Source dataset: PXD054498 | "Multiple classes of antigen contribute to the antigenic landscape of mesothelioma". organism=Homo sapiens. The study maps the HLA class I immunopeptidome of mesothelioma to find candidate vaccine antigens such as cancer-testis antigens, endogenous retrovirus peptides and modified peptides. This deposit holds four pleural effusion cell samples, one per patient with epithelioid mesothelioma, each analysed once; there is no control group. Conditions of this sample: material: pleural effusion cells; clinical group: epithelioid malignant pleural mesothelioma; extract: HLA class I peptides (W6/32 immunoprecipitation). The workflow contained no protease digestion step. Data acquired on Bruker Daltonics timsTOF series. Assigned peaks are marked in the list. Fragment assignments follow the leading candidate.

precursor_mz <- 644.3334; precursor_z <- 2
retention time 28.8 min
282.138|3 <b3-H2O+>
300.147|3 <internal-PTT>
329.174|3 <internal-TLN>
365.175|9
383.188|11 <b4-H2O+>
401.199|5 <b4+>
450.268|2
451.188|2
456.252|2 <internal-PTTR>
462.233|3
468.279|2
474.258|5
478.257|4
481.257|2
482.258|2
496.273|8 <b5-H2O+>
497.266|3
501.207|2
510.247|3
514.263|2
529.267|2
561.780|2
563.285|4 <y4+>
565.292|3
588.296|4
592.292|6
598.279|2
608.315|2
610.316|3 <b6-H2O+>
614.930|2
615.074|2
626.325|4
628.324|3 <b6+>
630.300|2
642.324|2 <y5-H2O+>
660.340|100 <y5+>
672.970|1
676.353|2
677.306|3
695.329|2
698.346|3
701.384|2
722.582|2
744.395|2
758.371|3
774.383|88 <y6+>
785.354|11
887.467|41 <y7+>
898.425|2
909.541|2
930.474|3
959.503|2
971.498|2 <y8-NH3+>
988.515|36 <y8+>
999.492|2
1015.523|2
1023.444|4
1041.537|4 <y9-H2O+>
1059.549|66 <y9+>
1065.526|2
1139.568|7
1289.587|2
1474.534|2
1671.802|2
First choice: EVATLNPTTRW - 99%
Modifications: none; Elemental formula: C57H90N16O18; Calculated monoisotopic mass: 1286.6619 Da; Matched intensity: 75%; Cleavages seen: 6 of 10; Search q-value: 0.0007; Protein match: Stabilin-1 (STAB1, Q9NY15); Species: Homo sapiens; Order taken from the database: E1-V2, T8-W11